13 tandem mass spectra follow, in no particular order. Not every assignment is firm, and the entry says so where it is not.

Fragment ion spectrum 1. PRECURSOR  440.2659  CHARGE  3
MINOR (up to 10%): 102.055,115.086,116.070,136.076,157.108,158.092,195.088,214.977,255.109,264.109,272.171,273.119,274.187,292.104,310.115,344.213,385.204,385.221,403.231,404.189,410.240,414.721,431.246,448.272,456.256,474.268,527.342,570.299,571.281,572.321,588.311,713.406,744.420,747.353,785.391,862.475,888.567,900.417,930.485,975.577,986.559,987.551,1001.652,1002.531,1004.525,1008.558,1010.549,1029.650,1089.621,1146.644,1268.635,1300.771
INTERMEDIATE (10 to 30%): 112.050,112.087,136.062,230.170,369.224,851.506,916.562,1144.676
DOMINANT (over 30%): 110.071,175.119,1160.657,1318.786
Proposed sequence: [TMT6plex]-NSQK[TMT6plex]IDR (prob. 0.95)
Formula: C50[13C]8H101N15[15N]2O17
Intensity explained: 46%
Interpreted peaks:
112.09	Imm-R-NH3
157.11	y(1)-H2O
158.09	y(1)-NH3
175.12	y(1)
230.17	cleaved tag
273.12	y(2)-NH3
344.21	b(1)
385.22	y(3)-H2O
403.23	y(3)
431.25	b(2)
888.57	a(4)
916.56	b(4)
975.58	y(6)
1001.65	a(5)
1029.65	b(5)
1144.68	b(6)
1318.79	prec

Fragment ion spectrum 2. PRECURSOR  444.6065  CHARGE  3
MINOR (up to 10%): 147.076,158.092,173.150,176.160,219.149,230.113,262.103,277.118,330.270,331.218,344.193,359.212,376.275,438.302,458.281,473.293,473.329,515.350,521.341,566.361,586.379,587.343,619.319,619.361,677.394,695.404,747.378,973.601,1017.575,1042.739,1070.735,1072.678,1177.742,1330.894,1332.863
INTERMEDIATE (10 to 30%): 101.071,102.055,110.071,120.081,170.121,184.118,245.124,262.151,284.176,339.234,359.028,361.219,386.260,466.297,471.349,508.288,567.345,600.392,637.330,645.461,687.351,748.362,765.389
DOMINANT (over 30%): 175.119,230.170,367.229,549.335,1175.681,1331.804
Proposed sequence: [TMT6plex]-EVNDLK[TMT6plex]R (prob. 0.85)
Formula: C52[13C]8H104N14[15N]2O17
Intensity explained: 28%
Interpreted peaks:
102.06	Imm-E
158.09	y(1)-NH3
175.12	y(1)
230.17	cleaved tag
331.22	a(1)
359.21	b(1)
458.28	b(2)
515.35	y(2)-NH3
645.46	y(3)
687.35	b(4)
973.60	y(6)
1331.80	prec

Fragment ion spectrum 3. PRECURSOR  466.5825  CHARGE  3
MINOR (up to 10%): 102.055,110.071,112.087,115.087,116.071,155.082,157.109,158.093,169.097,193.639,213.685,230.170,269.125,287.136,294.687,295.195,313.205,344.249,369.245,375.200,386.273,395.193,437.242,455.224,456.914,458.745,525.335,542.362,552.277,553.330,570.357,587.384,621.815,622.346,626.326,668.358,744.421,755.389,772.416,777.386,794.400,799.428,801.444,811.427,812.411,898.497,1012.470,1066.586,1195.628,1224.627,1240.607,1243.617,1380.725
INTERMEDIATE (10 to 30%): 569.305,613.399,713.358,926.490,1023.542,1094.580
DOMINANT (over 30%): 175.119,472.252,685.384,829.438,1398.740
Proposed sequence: [TMT6plex]-RPSDSGPPAER (prob. 0.99)
Formula: C55[13C]4H97N18[15N]O20
Intensity explained: 62%
Interpreted peaks:
102.06	Imm-E
112.09	Imm-R-NH3
155.08	internal-GP
157.11	y(1)-H2O
158.09	y(1)-NH3
169.10	internal-PA
175.12	y(1)
193.64	b(1)++
230.17	cleaved tag
287.14	y(2)-NH3
375.20	y(3)
386.27	b(1)
395.19	internal-PPAE
455.22	y(4)-NH3
472.25	y(4)
542.36	a(3)
552.28	y(5)-NH3
553.33	b(3)-NH3
569.31	y(5)
570.36	b(3)
626.33	y(6)
668.36	b(4)-NH3
685.38	b(4)
713.36	y(7)
744.42	a(5)
755.39	b(5)-NH3
772.42	b(5)
801.44	a(6)
811.43	b(6)-H2O
812.41	b(6)-NH3
829.44	b(6)
898.50	a(7)
926.49	b(7)
1012.47	y(10)
1023.54	b(8)
1066.59	a(9)
1094.58	b(9)

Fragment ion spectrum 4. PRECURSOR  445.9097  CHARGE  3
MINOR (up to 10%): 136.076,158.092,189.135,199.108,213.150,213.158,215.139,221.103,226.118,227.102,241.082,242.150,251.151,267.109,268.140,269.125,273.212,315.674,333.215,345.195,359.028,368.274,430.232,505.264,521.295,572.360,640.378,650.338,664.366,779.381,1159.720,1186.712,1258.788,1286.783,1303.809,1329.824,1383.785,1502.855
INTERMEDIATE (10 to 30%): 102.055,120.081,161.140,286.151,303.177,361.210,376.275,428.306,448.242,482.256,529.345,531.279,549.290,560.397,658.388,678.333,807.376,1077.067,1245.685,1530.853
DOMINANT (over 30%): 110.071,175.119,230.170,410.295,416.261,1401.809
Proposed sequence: [TMT6plex]-MSTEEIIQR (prob. 0.99)
Formula: C53[13C]4H99N14[15N]O19S
Intensity explained: 44%
Interpreted peaks:
102.06	Imm-E
158.09	y(1)-NH3
175.12	y(1)
230.17	cleaved tag
286.15	y(2)-NH3
303.18	y(2)
333.22	a(1)
361.21	b(1)
416.26	y(3)
430.23	b(2)-H2O
448.24	b(2)
521.30	a(3)
529.35	y(4)
531.28	b(3)-H2O
549.29	b(3)
640.38	y(5)-H2O
650.34	a(4)
658.39	y(5)
678.33	b(4)
779.38	a(5)
807.38	b(5)

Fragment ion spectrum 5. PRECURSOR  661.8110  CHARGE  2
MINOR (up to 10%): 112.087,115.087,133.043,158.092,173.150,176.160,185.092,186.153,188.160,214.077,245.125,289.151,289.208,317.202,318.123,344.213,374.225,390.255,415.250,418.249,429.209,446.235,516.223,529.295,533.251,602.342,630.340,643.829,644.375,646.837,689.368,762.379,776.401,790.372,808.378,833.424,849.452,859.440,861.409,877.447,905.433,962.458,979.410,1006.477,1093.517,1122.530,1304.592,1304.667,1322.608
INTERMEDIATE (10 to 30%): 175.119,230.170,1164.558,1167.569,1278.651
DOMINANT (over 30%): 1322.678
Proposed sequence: [TMT6plex]-NANTC[Carbamidomethyl]PTC[Carbamidomethyl]R (prob. 0.90)
Formula: C48[13C]4H88N17[15N]O18S2
Intensity explained: 20%
Interpreted peaks:
112.09	Imm-R-NH3
133.04	Imm-C(cam)
158.09	y(1)-NH3
175.12	y(1)
230.17	cleaved tag
318.12	y(2)-NH3
344.21	b(1)
415.25	b(2)
516.22	y(4)-NH3
529.30	b(3)
533.25	y(4)
602.34	a(4)
630.34	b(4)
762.38	a(5)
790.37	b(5)
979.41	y(8)
1322.61	prec

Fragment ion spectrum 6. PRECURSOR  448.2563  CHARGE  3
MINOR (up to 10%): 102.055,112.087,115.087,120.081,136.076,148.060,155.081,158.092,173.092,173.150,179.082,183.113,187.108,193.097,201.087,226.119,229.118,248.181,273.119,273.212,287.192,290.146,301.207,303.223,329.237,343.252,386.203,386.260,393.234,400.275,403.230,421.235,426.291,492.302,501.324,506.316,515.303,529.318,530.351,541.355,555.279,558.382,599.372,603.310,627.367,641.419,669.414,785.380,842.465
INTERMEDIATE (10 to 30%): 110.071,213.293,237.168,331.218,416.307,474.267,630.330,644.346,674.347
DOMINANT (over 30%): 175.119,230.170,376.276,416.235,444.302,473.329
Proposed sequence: [TMT6plex]-TLPQAEALDR (prob. 0.99)
Formula: C55[13C]4H100N15[15N]O19
Intensity explained: 46%
Interpreted peaks:
102.06	Imm-E
112.09	Imm-R-NH3
158.09	y(1)-NH3
175.12	y(1)
230.17	cleaved tag
273.12	y(2)-NH3
290.15	y(2)
303.22	a(1)
331.22	b(1)
386.20	y(3)-NH3
403.23	y(3)
416.31	a(2)
426.29	b(2)-H2O
444.30	b(2)
474.27	y(4)
541.36	b(3)
603.31	y(5)
641.42	a(4)
669.41	b(4)
674.35	y(6)
785.38	y(7)-NH3

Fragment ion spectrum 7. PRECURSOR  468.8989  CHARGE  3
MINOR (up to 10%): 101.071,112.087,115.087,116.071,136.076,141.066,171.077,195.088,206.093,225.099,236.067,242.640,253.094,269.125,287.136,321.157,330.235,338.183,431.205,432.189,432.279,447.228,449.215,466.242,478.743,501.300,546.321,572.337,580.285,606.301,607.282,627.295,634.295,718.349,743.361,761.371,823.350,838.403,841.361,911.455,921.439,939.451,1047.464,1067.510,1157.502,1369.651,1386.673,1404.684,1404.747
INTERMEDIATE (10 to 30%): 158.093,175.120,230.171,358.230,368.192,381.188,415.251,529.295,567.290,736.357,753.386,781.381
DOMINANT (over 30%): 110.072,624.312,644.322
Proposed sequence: [TMT6plex]-QGNDHGTQYR (prob. 0.99)
Formula: C55[13C]4H90N19[15N]O20
Intensity explained: 84%
Interpreted peaks:
101.07	Imm-Q
110.07	Imm-H
112.09	Imm-R-NH3
136.08	Imm-Y
158.09	y(1)-NH3
175.12	y(1)
195.09	internal-HG
225.10	internal-DH-CO
230.17	cleaved tag
253.09	internal-DH
269.13	internal-GTQ-H2O
287.14	internal-GTQ
321.16	y(2)-NH3
330.24	a(1)
338.18	y(2)
358.23	b(1)
381.19	y(6)++
415.25	b(2)
449.22	y(3)-NH3
466.24	y(3)
501.30	a(3)
529.30	b(3)
567.29	y(4)
606.30	y(5)-H2O
607.28	y(5)-NH3
624.31	y(5)
627.30	b(4)-NH3
644.32	b(4)
743.36	y(6)-H2O
753.39	a(5)
761.37	y(6)
781.38	b(5)
838.40	b(6)
911.46	a(7)
921.44	b(7)-H2O
939.45	b(7)
1047.46	y(9)
1067.51	b(8)
1404.68	prec

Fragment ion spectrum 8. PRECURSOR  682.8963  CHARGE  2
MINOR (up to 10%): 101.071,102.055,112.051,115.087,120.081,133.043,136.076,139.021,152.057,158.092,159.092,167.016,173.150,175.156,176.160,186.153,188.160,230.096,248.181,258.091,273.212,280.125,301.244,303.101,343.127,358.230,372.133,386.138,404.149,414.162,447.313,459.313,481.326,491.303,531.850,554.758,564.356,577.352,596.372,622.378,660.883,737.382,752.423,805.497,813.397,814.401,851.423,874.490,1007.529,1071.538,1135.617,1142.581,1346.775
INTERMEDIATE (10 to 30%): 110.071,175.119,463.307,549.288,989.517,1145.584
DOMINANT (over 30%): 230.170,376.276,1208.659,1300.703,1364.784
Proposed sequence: [Acetyl]-METLK[TMT6plex]DK[TMT6plex] (prob. 0.90)
Formula: C54[13C]8H107N11[15N]2O18S
Intensity explained: 42%
Interpreted peaks:
102.06	Imm-E
230.17	cleaved tag
303.10	b(2)
376.28	y(1)
386.14	b(3)-H2O
404.15	b(3)
481.33	y(4)++
491.30	y(2)
531.85	y(5)++
596.37	y(6)++
874.49	b(5)
989.52	b(6)
1364.78	prec

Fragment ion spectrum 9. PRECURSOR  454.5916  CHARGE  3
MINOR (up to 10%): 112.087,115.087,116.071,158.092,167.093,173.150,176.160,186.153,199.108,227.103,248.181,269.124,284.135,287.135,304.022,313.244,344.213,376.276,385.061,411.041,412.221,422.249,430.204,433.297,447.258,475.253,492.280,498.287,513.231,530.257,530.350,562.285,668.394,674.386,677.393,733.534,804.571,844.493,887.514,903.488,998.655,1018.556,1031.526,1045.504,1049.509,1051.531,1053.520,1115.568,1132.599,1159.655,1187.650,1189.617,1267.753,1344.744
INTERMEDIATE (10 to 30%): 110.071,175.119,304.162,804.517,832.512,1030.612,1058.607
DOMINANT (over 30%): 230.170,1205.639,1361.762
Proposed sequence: [TMT6plex]-NMK[TMT6plex]PEER (prob. 0.98)
Formula: C52[13C]8H102N14[15N]2O17S
Intensity explained: 58%
Interpreted peaks:
112.09	Imm-R-NH3
158.09	y(1)-NH3
175.12	y(1)
230.17	cleaved tag
287.14	y(2)-NH3
304.16	y(2)
344.21	b(1)
447.26	a(2)
475.25	b(2)
513.23	y(4)-NH3
530.26	y(4)
804.52	a(3)
832.51	b(3)
887.51	y(5)
1018.56	y(6)
1030.61	a(5)
1058.61	b(5)
1159.66	a(6)
1187.65	b(6)
1361.76	prec

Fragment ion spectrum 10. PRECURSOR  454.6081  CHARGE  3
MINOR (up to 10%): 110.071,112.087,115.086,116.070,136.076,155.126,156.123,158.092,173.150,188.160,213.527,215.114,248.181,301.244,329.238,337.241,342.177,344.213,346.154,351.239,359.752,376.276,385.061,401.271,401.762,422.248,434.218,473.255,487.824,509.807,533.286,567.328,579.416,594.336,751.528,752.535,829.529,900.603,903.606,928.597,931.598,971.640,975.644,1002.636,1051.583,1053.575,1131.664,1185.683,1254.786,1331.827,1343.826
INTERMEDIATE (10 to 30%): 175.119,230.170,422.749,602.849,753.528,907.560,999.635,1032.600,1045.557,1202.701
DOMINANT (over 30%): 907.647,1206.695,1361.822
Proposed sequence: [TMT6plex]-NK[TMT6plex]QVAMGR (prob. 0.90)
Formula: C52[13C]8H106N16[15N]2O15S
Intensity explained: 19%
Interpreted peaks:
112.09	Imm-R-NH3
158.09	y(1)-NH3
175.12	y(1)
215.11	y(2)-NH3
230.17	cleaved tag
344.21	b(1)
346.15	y(3)-NH3
351.24	b(2)++
434.22	y(4)
509.81	y(7)++
533.29	y(5)
829.53	b(3)
900.60	a(4)
928.60	b(4)
971.64	a(5)
999.64	b(5)

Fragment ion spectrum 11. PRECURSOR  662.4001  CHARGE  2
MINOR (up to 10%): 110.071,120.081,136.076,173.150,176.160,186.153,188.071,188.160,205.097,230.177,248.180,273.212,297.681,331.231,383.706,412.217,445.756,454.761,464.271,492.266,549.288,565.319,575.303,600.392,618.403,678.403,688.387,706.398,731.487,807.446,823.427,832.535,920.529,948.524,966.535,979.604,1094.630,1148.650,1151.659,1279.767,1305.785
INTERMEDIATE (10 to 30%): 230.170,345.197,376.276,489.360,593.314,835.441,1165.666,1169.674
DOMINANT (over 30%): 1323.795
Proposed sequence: [TMT6plex]-DFTLELK[TMT6plex] (prob. 0.99)
Formula: C56[13C]8H104N10[15N]2O17
Intensity explained: 73%
Interpreted peaks:
120.08	Imm-F
230.17	cleaved tag
345.20	b(1)
376.28	y(1)
464.27	a(2)
489.36	y(2)
492.27	b(2)
565.32	a(3)
575.30	b(3)-H2O
593.31	b(3)
600.39	y(3)-H2O
618.40	y(3)
678.40	a(4)
688.39	b(4)-H2O
706.40	b(4)
731.49	y(4)
807.45	a(5)
832.54	y(5)
835.44	b(5)
920.53	a(6)
948.52	b(6)
979.60	y(6)
1323.80	prec

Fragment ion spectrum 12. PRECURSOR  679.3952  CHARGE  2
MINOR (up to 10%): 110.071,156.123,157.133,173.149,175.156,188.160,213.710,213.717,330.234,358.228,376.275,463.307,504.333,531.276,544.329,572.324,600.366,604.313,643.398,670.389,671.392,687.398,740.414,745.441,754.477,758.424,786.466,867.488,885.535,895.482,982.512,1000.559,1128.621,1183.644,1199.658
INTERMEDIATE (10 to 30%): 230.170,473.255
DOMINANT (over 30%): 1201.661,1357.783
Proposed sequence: [TMT6plex]-STADLHQK[TMT6plex] (prob. 0.70)
Interpreted peaks:
110.07	Imm-H
230.17	cleaved tag
376.28	y(1)
504.33	y(2)
604.31	b(4)
670.39	prec-H2O++
754.48	y(4)
982.51	b(7)
1357.78	prec

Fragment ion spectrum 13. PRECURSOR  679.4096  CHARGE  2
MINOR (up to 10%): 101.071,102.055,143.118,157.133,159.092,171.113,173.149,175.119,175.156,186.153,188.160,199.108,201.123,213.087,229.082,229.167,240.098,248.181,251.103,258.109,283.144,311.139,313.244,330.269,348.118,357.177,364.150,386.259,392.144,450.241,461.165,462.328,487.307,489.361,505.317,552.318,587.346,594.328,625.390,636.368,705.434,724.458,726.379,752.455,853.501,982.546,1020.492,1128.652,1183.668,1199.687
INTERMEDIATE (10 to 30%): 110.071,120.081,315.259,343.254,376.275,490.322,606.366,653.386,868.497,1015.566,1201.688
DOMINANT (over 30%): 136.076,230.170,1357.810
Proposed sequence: [TMT6plex]-IFYVTEK[TMT6plex] (prob. 0.99)
Formula: C60[13C]8H106N10[15N]2O16
Intensity explained: 73%
Interpreted peaks:
102.06	Imm-E
120.08	Imm-F
136.08	Imm-Y
201.12	internal-VT
230.17	cleaved tag
283.14	internal-FY-CO
311.14	internal-FY
315.26	a(1)
343.25	b(1)
376.28	y(1)
462.33	a(2)
487.31	y(2)-H2O
490.32	b(2)
505.32	y(2)
606.37	y(3)
625.39	a(3)
653.39	b(3)
705.43	y(4)
724.46	a(4)
752.46	b(4)
853.50	b(5)
868.50	y(5)
982.55	b(6)
1015.57	y(6)
1357.81	prec

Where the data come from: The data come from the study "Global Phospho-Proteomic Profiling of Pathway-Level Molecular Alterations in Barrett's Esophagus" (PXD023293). The sample was prepared from Homo sapiens. The digesting enzyme was trypsin. The experiment used Q Exactive HF-X as its mass spectrometer. Charge deconvolution was applied to those fragments whose charge was readable.